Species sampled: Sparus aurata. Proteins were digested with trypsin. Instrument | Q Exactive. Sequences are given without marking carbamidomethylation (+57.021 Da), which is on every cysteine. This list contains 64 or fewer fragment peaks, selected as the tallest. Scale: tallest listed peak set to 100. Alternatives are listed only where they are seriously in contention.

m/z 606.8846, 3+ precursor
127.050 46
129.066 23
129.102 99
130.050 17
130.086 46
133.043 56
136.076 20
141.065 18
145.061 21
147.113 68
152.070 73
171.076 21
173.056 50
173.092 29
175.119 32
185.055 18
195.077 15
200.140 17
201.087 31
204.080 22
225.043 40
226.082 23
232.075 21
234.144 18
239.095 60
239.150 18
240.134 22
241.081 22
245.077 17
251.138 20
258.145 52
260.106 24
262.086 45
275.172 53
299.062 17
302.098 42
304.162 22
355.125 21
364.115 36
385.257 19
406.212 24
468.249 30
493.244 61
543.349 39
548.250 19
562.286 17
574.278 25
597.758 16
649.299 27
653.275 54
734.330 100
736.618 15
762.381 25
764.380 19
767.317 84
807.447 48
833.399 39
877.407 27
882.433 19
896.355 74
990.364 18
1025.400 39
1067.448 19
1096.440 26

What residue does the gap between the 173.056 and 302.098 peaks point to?
Observed 129.042, residue mass 129.043, matched to glutamate (E).

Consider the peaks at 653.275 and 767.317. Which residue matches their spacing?
The gap amounts to 114.042; the matching residue is asparagine (N) at residue mass 114.043.

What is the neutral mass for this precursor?
1817.632 Da, found by subtracting 1.00728 from the m/z and multiplying the difference by 3.

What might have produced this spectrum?
GDECTCAEENCSMQK (very high)

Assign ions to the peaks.
y_1 147.113; y_2 275.172; y_3 406.212; y_4 493.244; y_5 653.275; y_6 767.317; y_7 896.355; y_8 1025.400; y_9 1096.440; b_2 173.056; b_3 302.098; y_1-H2O 129.102; y_1-NH3 130.086; y_2-NH3 258.145; a_2 145.061; Imm-C(cam) 133.043

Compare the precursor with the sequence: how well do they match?
The theoretical value, m/z 606.8848, yields a relative error of -0.3 ppm.

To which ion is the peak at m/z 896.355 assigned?
m/z: 896.355 | Ion: y_7 | Description: the last 7 residues (ENCSMQK), charge 1+

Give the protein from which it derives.
Complement C3-like (LOC115582874, A0A671YQN5), residues 1499 to 1513 (not unique: other genes encoding it, 2).